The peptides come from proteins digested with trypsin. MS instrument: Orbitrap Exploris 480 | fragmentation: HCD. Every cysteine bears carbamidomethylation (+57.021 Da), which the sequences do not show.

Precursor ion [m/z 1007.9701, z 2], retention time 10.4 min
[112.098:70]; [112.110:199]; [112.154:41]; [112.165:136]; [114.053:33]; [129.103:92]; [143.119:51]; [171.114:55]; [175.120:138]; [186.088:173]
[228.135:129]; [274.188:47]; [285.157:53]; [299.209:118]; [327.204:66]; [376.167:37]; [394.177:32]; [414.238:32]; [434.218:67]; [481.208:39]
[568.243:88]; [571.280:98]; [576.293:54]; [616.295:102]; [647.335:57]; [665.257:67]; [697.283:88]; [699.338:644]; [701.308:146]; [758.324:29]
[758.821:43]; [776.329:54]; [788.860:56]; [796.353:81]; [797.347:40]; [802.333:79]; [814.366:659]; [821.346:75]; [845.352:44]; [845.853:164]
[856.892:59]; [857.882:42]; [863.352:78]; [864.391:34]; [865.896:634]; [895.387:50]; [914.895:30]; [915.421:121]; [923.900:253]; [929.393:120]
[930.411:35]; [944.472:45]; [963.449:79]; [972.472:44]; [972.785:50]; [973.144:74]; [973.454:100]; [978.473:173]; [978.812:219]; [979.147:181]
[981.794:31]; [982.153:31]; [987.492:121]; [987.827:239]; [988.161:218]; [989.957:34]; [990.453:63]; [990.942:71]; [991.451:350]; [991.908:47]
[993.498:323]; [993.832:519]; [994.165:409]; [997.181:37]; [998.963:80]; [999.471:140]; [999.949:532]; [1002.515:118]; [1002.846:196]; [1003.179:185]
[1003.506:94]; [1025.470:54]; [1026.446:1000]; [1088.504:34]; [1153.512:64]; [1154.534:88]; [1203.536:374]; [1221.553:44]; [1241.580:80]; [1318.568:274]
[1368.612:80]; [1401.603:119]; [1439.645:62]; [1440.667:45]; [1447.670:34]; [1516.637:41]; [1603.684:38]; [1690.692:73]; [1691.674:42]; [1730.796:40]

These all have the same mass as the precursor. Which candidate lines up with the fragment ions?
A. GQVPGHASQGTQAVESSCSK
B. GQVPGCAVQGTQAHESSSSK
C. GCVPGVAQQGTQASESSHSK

A = GQVPGHASQGTQAVESSCSK. For the b and y ions, the match counts are 16 for A, 6 for B and 0 for C.

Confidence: 0.99
Annotation: 394.177 = y_3, 481.208 = y_4, 568.243 = y_5, 697.283 = y_6, 796.353 = y_7, 1153.512 = y_11, 1368.612 = y_13, 1439.645 = y_14, 788.860 = y_15^2, 1730.796 = y_17, 865.896 = y_17^2, 915.421 = y_18^2, 186.088 = b_2, 285.157 = b_3, 576.293 = b_6, 647.335 = b_7, 129.103 = y_1-H2O, 376.167 = y_3-H2O, 856.892 = y_17-H2O^2, 998.963 = prec-H2O^2, 999.471 = prec-NH3^2